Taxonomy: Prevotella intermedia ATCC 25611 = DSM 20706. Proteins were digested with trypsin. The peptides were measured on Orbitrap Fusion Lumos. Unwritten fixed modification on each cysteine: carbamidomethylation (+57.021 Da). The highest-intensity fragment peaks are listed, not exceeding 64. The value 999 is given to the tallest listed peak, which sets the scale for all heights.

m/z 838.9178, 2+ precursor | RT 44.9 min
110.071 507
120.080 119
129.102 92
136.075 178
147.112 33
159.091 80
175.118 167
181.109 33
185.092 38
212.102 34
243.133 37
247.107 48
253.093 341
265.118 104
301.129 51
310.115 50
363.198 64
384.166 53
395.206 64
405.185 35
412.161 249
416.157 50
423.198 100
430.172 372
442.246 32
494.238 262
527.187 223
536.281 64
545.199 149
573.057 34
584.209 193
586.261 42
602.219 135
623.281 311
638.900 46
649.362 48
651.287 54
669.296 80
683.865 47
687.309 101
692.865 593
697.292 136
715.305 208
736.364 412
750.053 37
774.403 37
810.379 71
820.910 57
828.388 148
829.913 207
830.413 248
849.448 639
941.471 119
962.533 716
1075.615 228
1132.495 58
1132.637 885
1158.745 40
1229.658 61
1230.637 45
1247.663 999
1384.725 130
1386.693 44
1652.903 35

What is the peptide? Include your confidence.
1. EYHDGLLLIEMSTR: very high

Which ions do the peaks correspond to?
| m/z | ion |
|---|---|
| 110.071 | immonium H |
| 136.075 | immonium Y |
| 175.118 | y1 |
| 243.133 | IE internal |
| 253.093 | HD internal |
| 265.118 | a2 |
| 301.129 | YH internal |
| 310.115 | HDG internal |
| 363.198 | y3 |
| 412.161 | b3-H2O |
| 416.157 | YHD internal |
| 423.198 | HDGL internal |
| 430.172 | b3 |
| 494.238 | y4 |
| 527.187 | b4-H2O |
| 545.199 | b4 |
| 584.209 | b5-H2O |
| 602.219 | b5 |
| 623.281 | y5 |
| 683.865 | y12-H2O 2+ |
| 687.309 | a6 |
| 692.865 | y12 2+ |
| 697.292 | b6-H2O |
| 715.305 | b6 |
| 736.364 | y6 |
| 774.403 | y13 2+ |
| 810.379 | b7-H2O |
| 828.388 | b7 |
| 829.913 | precursor-H2O 2+ |
| 830.413 | precursor-H2O 2+ isotope |
| 849.448 | y7 |
| 941.471 | b8 |
| 962.533 | y8 |
| 1075.615 | y9 |
| 1132.637 | y10 |
| 1229.658 | y11-H2O |
| 1230.637 | y11-NH3 |
| 1247.663 | y11 |
| 1384.725 | y12 |

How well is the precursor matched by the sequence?
The computed m/z is 838.9193; the error is therefore -1.7 ppm.

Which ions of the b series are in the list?
b3, b4, b5, b6, b7 and b8.

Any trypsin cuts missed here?
No missed cleavages.